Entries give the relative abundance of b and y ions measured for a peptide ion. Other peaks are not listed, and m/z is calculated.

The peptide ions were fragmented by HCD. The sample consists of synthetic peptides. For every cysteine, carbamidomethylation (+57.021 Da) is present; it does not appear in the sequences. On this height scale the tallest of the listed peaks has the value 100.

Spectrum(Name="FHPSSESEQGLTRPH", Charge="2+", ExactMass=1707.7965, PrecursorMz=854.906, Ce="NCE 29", ions=[
    (156.08,1,"y1"),
    (253.13,7,"y2"),
    (285.13,100,"b2"),
    (382.19,2,"b3"),
    (409.23,2,"y3"),
    (469.22,1,"b4"),
    (510.28,3,"y4"),
    (620.80,2,"y11 2+"),
    (623.36,1,"y5"),
    (664.32,2,"y12 2+"),
    (680.38,7,"y6"),
    (685.29,2,"b6"),
    (712.84,84,"y13 2+"),
    (728.84,2,"b13 2+"),
    (781.37,9,"y14 2+"),
    (808.44,5,"y7"),
    (901.37,1,"b8"),
    (937.48,3,"y8"),
    (1024.52,7,"y9"),
    (1029.43,1,"b9"),
    (1153.56,3,"y10"),
    (1199.53,1,"b11"),
    (1240.59,6,"y11"),
    (1327.62,8,"y12"),
    (1424.68,99,"y13"),
    (1456.68,1,"b13")
])

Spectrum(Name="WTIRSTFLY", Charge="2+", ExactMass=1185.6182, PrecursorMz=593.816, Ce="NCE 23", ions=[
    (182.08,90,"y1"),
    (279.16,1,"b4 2+"),
    (288.13,10,"b2"),
    (295.17,44,"y2"),
    (373.20,1,"b6 2+"),
    (442.23,4,"y3"),
    (446.74,20,"b7 2+"),
    (450.25,1,"y7 2+"),
    (500.78,1,"y8 2+"),
    (503.28,53,"b8 2+"),
    (543.28,1,"y4"),
    (557.32,6,"b4"),
    (630.31,1,"y5"),
    (644.35,2,"b5"),
    (745.40,11,"b6"),
    (786.41,6,"y6"),
    (892.47,91,"b7"),
    (899.50,20,"y7"),
    (1000.55,11,"y8"),
    (1005.55,100,"b8")
])

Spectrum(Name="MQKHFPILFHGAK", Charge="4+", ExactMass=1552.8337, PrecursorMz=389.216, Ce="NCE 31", ions=[
    (147.11,28,"y1"),
    (206.62,10,"y4 2+"),
    (218.15,8,"y2"),
    (260.11,19,"b2"),
    (263.13,5,"b4 2+"),
    (275.17,50,"y3"),
    (280.15,8,"y5 2+"),
    (294.84,27,"y8 3+"),
    (343.87,1,"y9 3+"),
    (385.19,3,"b6 2+"),
    (388.20,5,"b3"),
    (389.55,3,"y10 3+"),
    (393.24,7,"y7 2+"),
    (412.23,61,"y4"),
    (427.23,4,"b10 3+"),
    (432.25,2,"y11 3+"),
    (441.76,38,"y8 2+"),
    (446.24,2,"b11 3+"),
    (498.28,11,"b8 2+"),
    (515.30,4,"y9 2+"),
    (525.26,15,"b4"),
    (559.30,61,"y5"),
    (571.81,4,"b9 2+"),
    (583.83,3,"y10 2+"),
    (640.34,2,"b10 2+"),
    (672.38,100,"y6"),
    (785.47,34,"y7"),
    (882.52,15,"y8"),
    (995.55,2,"b8"),
    (1029.59,2,"y9")
])

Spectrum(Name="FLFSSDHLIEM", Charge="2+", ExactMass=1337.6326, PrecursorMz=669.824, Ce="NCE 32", ions=[
    (150.06,57,"y1"),
    (261.16,100,"b2"),
    (279.10,11,"y2"),
    (642.33,17,"y5"),
    (834.38,33,"b7"),
    (931.42,54,"y8"),
    (947.46,59,"b8"),
    (1060.55,28,"b9"),
    (1078.49,81,"y9")
])

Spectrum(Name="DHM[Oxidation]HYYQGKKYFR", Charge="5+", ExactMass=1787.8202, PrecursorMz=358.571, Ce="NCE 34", ions=[
    (161.60,1,"y2 2+"),
    (175.12,84,"y1"),
    (243.13,8,"y3 2+"),
    (253.09,39,"b2"),
    (266.83,7,"y6 3+"),
    (269.10,8,"b4 2+"),
    (307.18,17,"y4 2+"),
    (322.19,100,"y2"),
    (350.63,5,"b5 2+"),
    (363.87,6,"y8 3+"),
    (371.22,11,"y5 2+"),
    (399.73,34,"y6 2+"),
    (400.13,8,"b3"),
    (418.22,5,"y9 3+"),
    (432.16,3,"b6 2+"),
    (463.76,9,"y7 2+"),
    (463.91,3,"y10 3+"),
    (485.25,90,"y3"),
    (537.19,12,"b4"),
    (545.30,16,"y8 2+"),
    (613.35,49,"y4"),
    (626.83,2,"y9 2+"),
    (700.25,3,"b5"),
    (741.44,3,"y5"),
    (798.46,9,"y6"),
    (926.52,1,"y7")
])

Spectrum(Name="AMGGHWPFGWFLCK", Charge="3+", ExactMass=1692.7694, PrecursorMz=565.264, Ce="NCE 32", ions=[
    (147.11,14,"y1"),
    (203.08,17,"b2"),
    (284.15,4,"y4 2+"),
    (307.14,49,"y2"),
    (420.23,32,"y3"),
    (454.19,9,"b5"),
    (527.76,5,"y8 2+"),
    (567.30,54,"y4"),
    (620.80,3,"y9 2+"),
    (640.27,12,"b6"),
    (689.33,6,"y10 2+"),
    (746.35,28,"y12 2+"),
    (753.38,11,"y5"),
    (810.40,43,"y6"),
    (811.87,9,"y13 2+"),
    (941.41,9,"b9"),
    (957.47,10,"y7"),
    (1054.52,100,"y8"),
    (1240.60,16,"y9")
])

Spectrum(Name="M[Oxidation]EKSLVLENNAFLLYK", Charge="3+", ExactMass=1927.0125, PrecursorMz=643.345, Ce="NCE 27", ions=[
    (147.11,17,"y1"),
    (277.09,5,"b2"),
    (303.15,1,"b5 2+"),
    (310.18,40,"y2"),
    (342.21,1,"y5 2+"),
    (352.69,7,"b6 2+"),
    (377.73,1,"y6 2+"),
    (405.18,4,"b3"),
    (409.23,9,"b7 2+"),
    (423.26,24,"y3"),
    (434.75,1,"y7 2+"),
    (473.75,12,"b8 2+"),
    (491.77,3,"y8 2+"),
    (492.21,2,"b4"),
    (530.77,8,"b9 2+"),
    (536.34,21,"y4"),
    (556.29,3,"y9 2+"),
    (587.79,19,"b10 2+"),
    (605.30,29,"b5"),
    (612.83,5,"y10 2+"),
    (623.31,23,"b11 2+"),
    (683.41,54,"y5"),
    (696.85,3,"b12 2+"),
    (704.36,100,"b6"),
    (753.39,2,"b13 2+"),
    (754.45,43,"y6"),
    (809.93,1,"b14 2+"),
    (817.45,33,"b7"),
    (826.47,1,"y14 2+"),
    (868.49,26,"y7"),
    (946.49,14,"b8"),
    (982.54,43,"y8"),
    (1060.53,4,"b9"),
    (1111.58,21,"y9"),
    (1174.58,1,"b10"),
    (1224.66,7,"y10"),
    (1245.61,1,"b11"),
    (1392.68,1,"b12")
])

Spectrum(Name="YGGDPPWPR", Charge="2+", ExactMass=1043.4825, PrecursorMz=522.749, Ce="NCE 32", ions=[
    (175.12,2,"y1"),
    (221.09,17,"b2"),
    (272.17,9,"y2"),
    (278.11,9,"b3"),
    (278.16,4,"y4 2+"),
    (326.68,36,"y5 2+"),
    (384.20,1,"y6 2+"),
    (393.14,16,"b4"),
    (441.22,1,"y8 2+"),
    (458.25,3,"y3"),
    (490.19,1,"b5"),
    (555.30,17,"y4"),
    (587.25,1,"b6"),
    (652.36,100,"y5"),
    (767.38,1,"y6"),
    (773.33,1,"b7"),
    (824.40,3,"y7"),
    (870.38,1,"b8"),
    (881.43,12,"y8")
])